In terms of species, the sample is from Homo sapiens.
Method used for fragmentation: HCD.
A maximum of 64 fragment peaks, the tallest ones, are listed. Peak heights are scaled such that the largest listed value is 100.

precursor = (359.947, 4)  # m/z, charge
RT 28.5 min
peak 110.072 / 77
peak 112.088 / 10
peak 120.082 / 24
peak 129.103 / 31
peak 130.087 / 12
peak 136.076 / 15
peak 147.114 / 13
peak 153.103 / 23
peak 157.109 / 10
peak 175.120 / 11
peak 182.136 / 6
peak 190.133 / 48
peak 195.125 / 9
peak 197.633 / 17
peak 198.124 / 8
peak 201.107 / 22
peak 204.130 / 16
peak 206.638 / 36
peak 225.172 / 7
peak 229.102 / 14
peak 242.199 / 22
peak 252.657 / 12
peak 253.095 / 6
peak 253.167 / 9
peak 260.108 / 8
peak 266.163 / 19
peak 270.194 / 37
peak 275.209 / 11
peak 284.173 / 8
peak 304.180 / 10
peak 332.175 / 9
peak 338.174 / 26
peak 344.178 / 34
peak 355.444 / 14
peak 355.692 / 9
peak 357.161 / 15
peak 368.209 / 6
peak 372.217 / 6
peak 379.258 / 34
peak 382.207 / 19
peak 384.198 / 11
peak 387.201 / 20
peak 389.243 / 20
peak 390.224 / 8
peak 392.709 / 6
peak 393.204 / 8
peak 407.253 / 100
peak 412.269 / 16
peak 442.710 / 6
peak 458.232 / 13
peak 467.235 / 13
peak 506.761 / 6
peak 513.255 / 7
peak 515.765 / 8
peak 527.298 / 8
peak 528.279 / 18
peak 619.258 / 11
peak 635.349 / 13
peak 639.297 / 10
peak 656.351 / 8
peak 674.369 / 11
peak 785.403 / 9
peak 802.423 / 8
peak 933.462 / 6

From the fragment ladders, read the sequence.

Precursor record: m/z 359.947 | charge 4+ | neutral mass 1435.759 Da.

For the y series, read from the C-terminus and start from water plus a proton (19.018):
y1 147.114: +128.096 = K
y2 275.209: +128.095 = K
y3 412.269: +137.060 = H
y4 527.298: +115.029 = D
y5 674.369: +147.071 = F
y6 802.423: +128.054 = Q
y7 933.462: +131.039 = M
Last y ion to MH+: 503.30 = a gap of unknown composition

b series, read from the N-terminus, beginning at a proton (1.007):
b2 270.194: +269.187 = a gap (could be L/I + R, in either order)
b3 407.253: +137.059 = H
b5 635.349: +228.096 = a gap (could be D + L/I, or E + V, or M + P, or N + N, in either order)

b 407.253 plus y 933.462 differs from the neutral mass plus two protons by 97.06 = P

Together the steps give {269.187}HPMQFDHKK, with each open stretch written as its mass.

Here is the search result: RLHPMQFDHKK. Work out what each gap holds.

- RL: calculated 269.185, observed 269.187
Peptide mass: 1435.751 Da (calculated).

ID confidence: 99%
Peak identities:
407.253  b3
110.072  immonium H
270.194  b2
206.638  y3++
379.258  a3
344.178  y8+++
129.103  y1-H2O
120.082  immonium F
201.107  internal-PM-CO
242.199  a2
389.243  b3-H2O
382.207  b6++
266.163  internal-HK
412.269  y3
204.130  b3++
357.161  internal-PMQ
229.102  internal-PM
355.444  precursor-H2O++++
458.232  y7-H2O++
467.235  y7++
147.114  y1
635.349  b5
130.087  y1-NH3
252.657  b4++
674.369  y5
619.258  internal-PMQFD
275.209  y2
112.088  immonium R-NH3
253.167  b2-NH3
355.692  precursor-NH3++++
785.403  y6-NH3
195.125  b3-H2O++
393.204  y6-NH3++
527.298  y4
260.108  internal-MQ
390.224  b3-NH3
515.765  y8++
656.351  y5-H2O
198.124  y3-NH3++
802.423  y6
513.255  b8++
506.761  y8-H2O++
392.709  y6-H2O++
933.462  y7
253.095  internal-DH